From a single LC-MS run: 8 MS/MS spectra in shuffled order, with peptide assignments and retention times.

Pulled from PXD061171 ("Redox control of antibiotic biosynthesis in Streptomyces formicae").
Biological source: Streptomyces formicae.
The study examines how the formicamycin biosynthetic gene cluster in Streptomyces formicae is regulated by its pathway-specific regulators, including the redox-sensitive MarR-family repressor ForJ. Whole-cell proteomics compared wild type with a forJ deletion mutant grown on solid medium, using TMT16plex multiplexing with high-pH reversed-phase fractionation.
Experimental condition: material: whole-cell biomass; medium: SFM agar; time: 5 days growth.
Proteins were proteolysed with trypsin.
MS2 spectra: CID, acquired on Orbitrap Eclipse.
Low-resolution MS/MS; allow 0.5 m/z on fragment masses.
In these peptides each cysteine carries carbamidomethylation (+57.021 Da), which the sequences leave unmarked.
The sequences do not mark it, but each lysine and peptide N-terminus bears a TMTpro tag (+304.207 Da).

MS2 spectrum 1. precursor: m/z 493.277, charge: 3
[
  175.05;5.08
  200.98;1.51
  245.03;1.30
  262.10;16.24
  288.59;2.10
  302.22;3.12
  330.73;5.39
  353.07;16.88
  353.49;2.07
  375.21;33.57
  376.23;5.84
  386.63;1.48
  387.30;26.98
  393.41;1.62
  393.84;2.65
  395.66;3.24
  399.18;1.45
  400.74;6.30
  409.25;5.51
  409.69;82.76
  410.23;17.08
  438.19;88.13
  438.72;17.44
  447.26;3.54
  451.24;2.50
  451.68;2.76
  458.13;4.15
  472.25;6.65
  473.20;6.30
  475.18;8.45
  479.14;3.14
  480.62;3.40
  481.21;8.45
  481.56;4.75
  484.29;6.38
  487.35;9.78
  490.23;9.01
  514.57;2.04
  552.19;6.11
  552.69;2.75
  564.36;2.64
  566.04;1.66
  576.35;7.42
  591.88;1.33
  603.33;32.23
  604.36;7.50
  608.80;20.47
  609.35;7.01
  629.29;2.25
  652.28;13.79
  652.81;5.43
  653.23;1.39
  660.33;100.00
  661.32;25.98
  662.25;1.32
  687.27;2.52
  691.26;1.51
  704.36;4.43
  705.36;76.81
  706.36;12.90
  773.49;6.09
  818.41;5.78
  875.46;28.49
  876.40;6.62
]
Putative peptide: AAEELGIDLSR, 99%
Peak labels: y(1) 175.05, y(2) 262.10, y(5)++ 302.22, y(6)++ 330.73, y(3) 375.21, y(7)++ 387.30, b(5)-H2O++ 400.74, b(5)++ 409.69, b(6)++ 438.19, b(2) 447.26, y(8)++ 451.68, y(4)-H2O 472.25, prec-H2O+++ 487.35, y(4) 490.23, b(3) 576.35, y(5) 603.33, y(5) 13C 604.36, b(9)++ 608.80, b(10)++ 652.28, y(6) 660.33, y(6) 13C 661.32, b(4) 705.36, b(4) 13C 706.36, y(7) 773.49, b(5) 818.41, b(6) 875.46, b(6) 13C 876.40
Elution time: 72.0 minutes

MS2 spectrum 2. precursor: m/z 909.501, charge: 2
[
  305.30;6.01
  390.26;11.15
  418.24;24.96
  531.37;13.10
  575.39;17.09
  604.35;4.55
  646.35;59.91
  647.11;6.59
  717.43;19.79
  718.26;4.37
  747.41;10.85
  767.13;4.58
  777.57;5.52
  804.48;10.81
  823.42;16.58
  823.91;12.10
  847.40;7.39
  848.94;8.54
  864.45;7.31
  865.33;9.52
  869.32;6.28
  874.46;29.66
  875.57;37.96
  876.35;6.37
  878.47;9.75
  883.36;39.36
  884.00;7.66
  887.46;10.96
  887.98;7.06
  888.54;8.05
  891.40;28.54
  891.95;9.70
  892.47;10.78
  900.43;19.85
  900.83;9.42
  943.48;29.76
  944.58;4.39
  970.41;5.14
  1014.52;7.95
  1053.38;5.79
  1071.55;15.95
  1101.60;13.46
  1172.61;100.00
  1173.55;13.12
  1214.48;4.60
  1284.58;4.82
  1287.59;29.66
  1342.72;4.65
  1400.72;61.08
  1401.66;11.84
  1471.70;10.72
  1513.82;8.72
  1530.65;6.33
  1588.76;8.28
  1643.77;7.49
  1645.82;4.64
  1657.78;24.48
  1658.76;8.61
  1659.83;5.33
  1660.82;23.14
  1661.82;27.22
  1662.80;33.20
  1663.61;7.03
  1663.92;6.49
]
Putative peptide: ILDTGAPEIQETAR, 99%
Peak labels: a(1) 390.26, b(1) 418.24, b(2) 531.37, y(5) 604.35, b(3) 646.35, y(6) 717.43, y(6) 13C 718.26, b(4) 747.41, b(5) 804.48, a(6) 847.40, b(6) 875.57, prec-H2O++ 900.43, y(8) 943.48, y(9) 1014.52, y(10)-H2O 1053.38, y(10) 1071.55, b(8) 1101.60, y(11) 1172.61, y(11) 13C 1173.55, y(12) 1287.59, b(10) 1342.72, y(13) 1400.72, y(13) 13C 1401.66, b(11) 1471.70, b(13) 1643.77
Elution time: 69.0 minutes

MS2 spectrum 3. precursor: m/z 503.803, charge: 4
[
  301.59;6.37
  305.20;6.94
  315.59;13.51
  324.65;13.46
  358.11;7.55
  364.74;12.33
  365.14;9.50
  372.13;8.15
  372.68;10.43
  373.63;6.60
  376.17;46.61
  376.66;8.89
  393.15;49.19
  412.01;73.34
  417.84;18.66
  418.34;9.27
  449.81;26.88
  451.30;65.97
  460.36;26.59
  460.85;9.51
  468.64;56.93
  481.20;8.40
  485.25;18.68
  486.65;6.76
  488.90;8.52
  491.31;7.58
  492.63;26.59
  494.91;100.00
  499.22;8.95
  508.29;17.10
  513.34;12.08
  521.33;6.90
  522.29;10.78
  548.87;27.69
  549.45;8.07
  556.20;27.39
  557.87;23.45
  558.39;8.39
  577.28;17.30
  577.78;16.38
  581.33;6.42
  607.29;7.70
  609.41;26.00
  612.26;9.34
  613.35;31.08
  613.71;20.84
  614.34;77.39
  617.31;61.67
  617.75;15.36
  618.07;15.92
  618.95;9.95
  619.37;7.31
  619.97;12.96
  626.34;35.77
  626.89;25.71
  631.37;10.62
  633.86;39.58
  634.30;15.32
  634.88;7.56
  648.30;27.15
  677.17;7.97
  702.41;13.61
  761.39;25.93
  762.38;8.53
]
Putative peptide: QNTIHAALLHTGK, 99%
Peak labels: y(3)++ 305.20, y(1) 451.30, b(10)+++ 468.64, b(6)++ 485.25, y(6)++ 486.65, y(2)-NH3 491.31, y(2) 508.29, y(7)++ 522.29, y(8)++ 557.87, b(8)++ 577.28, y(3) 609.41, y(9)++ 626.34, b(9)++ 633.86, b(3) 648.30, b(10)++ 702.41, b(4) 761.39, b(4) 13C 762.38
Elution time: 55.7 minutes

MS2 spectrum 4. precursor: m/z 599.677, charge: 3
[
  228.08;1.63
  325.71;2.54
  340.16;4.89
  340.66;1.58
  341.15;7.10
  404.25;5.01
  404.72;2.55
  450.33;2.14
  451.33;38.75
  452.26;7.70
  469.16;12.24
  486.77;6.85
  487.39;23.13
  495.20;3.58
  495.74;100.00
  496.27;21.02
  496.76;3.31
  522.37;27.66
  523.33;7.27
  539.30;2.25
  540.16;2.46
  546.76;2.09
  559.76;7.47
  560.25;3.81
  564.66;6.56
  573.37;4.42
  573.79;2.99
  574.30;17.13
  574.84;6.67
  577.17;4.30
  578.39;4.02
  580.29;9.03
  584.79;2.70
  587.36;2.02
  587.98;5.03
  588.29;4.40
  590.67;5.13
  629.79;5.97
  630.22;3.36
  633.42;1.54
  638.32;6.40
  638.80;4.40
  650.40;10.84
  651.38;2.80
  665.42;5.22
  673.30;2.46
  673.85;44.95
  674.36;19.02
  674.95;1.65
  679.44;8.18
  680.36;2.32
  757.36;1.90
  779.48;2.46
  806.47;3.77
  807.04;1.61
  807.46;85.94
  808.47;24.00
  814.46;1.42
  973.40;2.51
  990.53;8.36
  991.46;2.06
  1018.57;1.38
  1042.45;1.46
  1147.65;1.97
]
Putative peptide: FQVQPNEQAK, 99%
Peak labels: y(3)++ 325.71, y(1) 451.33, y(6)++ 495.74, y(2) 522.37, y(2) 13C 523.33, y(7)++ 559.76, b(7)++ 574.30, b(2) 580.29, b(8)++ 638.32, y(3) 650.40, y(9)++ 673.30, b(3) 679.44, b(3) 13C 680.36, y(4) 779.48, b(4) 807.46, b(4) 13C 808.47, y(6) 990.53, y(6) 13C 991.46, b(6) 1018.57, b(7) 1147.65
Elution time: 58.4 minutes

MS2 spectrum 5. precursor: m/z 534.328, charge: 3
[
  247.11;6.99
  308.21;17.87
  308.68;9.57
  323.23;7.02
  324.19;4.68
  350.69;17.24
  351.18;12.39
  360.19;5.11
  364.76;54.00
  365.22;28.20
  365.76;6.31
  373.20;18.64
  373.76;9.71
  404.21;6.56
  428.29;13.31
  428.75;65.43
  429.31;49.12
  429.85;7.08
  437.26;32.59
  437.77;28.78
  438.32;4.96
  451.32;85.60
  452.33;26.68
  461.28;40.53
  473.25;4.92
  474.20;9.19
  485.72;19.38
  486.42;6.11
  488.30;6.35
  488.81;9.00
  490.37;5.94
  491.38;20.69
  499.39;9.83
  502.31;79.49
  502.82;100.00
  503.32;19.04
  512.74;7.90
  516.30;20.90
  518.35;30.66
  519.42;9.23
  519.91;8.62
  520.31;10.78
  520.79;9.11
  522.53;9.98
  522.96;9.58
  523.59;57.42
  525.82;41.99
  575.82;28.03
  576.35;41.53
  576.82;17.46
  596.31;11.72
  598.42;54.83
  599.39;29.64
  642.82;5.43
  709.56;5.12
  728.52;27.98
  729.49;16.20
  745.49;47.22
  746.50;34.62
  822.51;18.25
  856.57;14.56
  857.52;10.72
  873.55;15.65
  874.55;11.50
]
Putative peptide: VNPLQFFK, 99%
Peak labels: b(4)++ 364.76, b(1) 404.21, b(5)++ 428.75, y(4)++ 437.26, y(1) 451.32, y(1) 13C 452.33, a(2) 490.37, b(6)++ 502.31, b(2) 518.35, b(2) 13C 519.42, b(7)++ 575.82, y(2) 598.42, b(4) 728.52, b(4) 13C 729.49, y(3) 745.49, b(5) 856.57, y(4) 873.55
Elution time: 97.9 minutes

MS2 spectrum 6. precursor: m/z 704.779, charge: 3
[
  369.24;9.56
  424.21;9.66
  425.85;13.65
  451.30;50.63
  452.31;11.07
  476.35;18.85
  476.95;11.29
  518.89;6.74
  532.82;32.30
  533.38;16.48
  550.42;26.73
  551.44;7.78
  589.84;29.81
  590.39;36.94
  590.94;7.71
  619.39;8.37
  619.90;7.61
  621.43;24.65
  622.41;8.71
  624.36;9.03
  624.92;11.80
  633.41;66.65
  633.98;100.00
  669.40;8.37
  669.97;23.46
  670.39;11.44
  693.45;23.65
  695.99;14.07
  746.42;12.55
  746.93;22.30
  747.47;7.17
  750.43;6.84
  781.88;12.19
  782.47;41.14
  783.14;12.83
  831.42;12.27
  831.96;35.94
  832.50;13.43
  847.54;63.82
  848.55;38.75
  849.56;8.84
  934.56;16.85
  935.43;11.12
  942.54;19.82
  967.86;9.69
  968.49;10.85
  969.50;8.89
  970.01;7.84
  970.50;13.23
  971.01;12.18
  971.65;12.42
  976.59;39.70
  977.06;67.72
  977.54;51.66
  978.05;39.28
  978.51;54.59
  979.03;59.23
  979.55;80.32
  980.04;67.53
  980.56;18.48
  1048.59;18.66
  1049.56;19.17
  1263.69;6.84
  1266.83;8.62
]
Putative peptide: KITINSPEAVK, 99%
Peak labels: b(1)++ 369.24, y(5)++ 424.21, b(2)++ 425.85, y(1) 451.30, y(1) 13C 452.31, b(3)++ 476.35, b(4)++ 532.82, y(2) 550.42, y(2) 13C 551.44, b(5)++ 590.39, y(3) 621.43, y(3) 13C 622.41, b(6)++ 633.41, b(8)++ 746.93, y(4) 750.43, b(9)++ 782.47, b(10)++ 831.96, b(2)-H2O 832.50, y(5) 847.54, y(5) 13C 848.55, y(6) 934.56, y(6) 13C 935.43, y(7) 1048.59
Elution time: 62.9 minutes

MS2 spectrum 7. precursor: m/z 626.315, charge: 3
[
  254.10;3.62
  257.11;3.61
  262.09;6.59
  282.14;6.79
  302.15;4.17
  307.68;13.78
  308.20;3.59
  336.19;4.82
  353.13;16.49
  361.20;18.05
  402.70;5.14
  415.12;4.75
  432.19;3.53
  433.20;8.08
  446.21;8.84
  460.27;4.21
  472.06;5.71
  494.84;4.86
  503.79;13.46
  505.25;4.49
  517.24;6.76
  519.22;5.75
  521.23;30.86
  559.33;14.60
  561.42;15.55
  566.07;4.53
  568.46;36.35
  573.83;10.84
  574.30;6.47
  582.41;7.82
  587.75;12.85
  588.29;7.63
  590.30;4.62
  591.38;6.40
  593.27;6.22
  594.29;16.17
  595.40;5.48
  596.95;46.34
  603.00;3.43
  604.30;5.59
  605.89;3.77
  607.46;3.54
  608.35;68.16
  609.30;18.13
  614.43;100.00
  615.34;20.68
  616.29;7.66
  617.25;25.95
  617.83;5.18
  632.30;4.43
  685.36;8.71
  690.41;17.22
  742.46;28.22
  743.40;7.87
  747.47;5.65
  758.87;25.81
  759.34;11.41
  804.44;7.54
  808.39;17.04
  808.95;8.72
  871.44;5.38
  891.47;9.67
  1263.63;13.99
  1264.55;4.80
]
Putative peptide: QGAEGGSDEGAPGVVSR, 99%
Peak labels: y(2) 262.09, y(6)++ 307.68, y(3) 361.20, b(1) 433.20, y(4) 460.27, b(8)-H2O++ 494.84, b(8)++ 503.79, y(5) 517.24, b(9)-H2O++ 559.33, b(3) 561.42, b(9)++ 568.46, b(10)-H2O++ 587.75, y(13)++ 594.29, b(10)++ 596.95, y(6) 614.43, y(6) 13C 615.34, b(11)++ 632.30, y(7) 685.36, b(4) 690.41, y(8) 742.46, y(8) 13C 743.40, b(5) 747.47, b(14)++ 758.87, b(6) 804.44, b(15)++ 808.39, y(9) 871.44, b(7) 891.47, b(11) 1263.63, b(11) 13C 1264.55
Elution time: 41.9 minutes

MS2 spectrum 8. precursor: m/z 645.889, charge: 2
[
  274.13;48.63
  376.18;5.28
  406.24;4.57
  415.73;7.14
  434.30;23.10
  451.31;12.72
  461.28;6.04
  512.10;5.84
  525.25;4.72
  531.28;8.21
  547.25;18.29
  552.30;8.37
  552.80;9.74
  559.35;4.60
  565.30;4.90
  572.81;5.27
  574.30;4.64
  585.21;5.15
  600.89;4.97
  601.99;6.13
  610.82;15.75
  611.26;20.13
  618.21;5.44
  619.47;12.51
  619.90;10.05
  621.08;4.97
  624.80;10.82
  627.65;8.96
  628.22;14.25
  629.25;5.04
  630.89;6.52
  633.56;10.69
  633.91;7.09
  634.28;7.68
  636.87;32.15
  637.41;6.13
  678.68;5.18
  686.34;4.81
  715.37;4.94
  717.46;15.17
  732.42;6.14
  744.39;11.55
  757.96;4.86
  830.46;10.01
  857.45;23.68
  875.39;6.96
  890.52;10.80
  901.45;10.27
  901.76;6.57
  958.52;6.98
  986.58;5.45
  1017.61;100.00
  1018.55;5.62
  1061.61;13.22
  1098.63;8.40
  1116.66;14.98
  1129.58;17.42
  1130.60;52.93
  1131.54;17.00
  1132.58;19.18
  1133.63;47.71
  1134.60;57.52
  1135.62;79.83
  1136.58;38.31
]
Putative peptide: ELVALAGSAR, 99%
Peak labels: a(1) 406.24, b(1) 434.30, y(5) 461.28, b(2) 547.25, y(6) 574.30, prec-H2O++ 636.87, b(4) 717.46, y(8) 744.39, b(5) 830.46, y(9) 857.45, b(6) 901.45, b(7) 958.52, a(8) 1017.61, b(9)-H2O 1098.63, b(9) 1116.66
Elution time: 69.2 minutes